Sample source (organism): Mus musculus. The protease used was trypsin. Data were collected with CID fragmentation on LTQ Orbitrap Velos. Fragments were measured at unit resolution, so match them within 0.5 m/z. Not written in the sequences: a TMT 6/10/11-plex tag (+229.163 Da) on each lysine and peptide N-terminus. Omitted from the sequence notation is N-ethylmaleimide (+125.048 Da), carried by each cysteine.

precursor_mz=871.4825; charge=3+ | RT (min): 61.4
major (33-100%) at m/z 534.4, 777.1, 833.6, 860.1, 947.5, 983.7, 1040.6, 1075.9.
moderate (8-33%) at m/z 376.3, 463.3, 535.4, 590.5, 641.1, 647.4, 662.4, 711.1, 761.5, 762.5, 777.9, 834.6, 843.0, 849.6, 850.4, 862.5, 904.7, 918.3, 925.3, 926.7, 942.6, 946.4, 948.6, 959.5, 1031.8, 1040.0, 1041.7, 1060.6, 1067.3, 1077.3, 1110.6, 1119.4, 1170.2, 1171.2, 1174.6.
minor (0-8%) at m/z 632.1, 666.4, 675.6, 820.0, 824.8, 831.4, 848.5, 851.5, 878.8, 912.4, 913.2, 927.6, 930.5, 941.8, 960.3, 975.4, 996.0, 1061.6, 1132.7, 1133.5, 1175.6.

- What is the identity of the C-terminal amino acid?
  Lysine [K].

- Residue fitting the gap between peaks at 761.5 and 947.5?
  A residue mass of 186.1, that of tryptophan (W), matches the observed gap of 186.0.

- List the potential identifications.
  LNSHLQQETSANLWNLASK
Match confidence: 99%

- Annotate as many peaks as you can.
  376.3 → y1
463.3 → y2
534.4 → y3
647.4 → y4
761.5 → y5
947.5 → y6
1060.6 → y7
1174.6 → y8
590.5 → b8++
641.1 → b9++
777.1 → b12++
833.6 → b13++
926.7 → b14++
983.7 → b15++
1040.0 → b16++
1075.9 → b17++
930.5 → y6-NH3
711.1 → b11-H2O++
535.4 → y3 M+1
762.5 → y5 M+1
948.6 → y6 M+1
1061.6 → y7 M+1
1175.6 → y8 M+1

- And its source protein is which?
  FAST kinase domain-containing protein 5, mitochondrial (Fastkd5, Q7TMV3), residues 532 to 550.

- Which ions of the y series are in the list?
  y1, y2, y3, y4, y5, y6, y7 and y8.